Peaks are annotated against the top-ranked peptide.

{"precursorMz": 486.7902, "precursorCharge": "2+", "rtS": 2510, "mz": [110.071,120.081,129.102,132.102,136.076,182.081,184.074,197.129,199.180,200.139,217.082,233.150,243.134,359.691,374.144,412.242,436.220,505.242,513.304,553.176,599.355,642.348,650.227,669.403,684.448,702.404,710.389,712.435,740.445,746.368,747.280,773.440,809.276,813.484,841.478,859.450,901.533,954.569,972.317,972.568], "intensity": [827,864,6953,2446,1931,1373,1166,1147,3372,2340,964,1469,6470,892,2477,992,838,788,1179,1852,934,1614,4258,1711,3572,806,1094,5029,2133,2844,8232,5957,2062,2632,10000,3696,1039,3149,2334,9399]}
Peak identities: 841.478 -> b_8, 972.568 -> prec, 243.134 -> y_2-H2O, 773.440 -> y_7, 712.435 -> b_7, 813.484 -> a_8, 132.102 -> y_1, 200.139 -> b_2, 901.533 -> y_8, 412.242 -> b_8-H2O++, 599.355 -> b_6, 702.404 -> y_6
Rank 1: AKAKEALEL [0.99]
Formula: C43H77N11O14
Monoisotopic mass: 971.5651 Da
Error: +0.7 ppm
From protein: Cytoplasmic dynein 1 heavy chain 1 (DYNC1H1, Q14204)
Taxon: Homo sapiens
Observed mass: 971.566 Da
Order not fixed by the main ion series: K4-A6

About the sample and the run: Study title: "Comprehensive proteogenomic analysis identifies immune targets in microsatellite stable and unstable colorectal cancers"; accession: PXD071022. The biological source of the sample is Homo sapiens. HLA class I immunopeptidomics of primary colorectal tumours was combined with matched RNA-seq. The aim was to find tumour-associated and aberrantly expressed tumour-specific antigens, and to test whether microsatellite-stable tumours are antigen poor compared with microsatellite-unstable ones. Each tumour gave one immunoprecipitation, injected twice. Experimental condition: material: primary tumor tissue (colon); clinical group: colorectal adenocarcinoma; extract: HLA class I peptides (W6/32 immunoprecipitation). The analysis was done without digesting the sample with a protease. Instrument for these spectra: Orbitrap Ascend.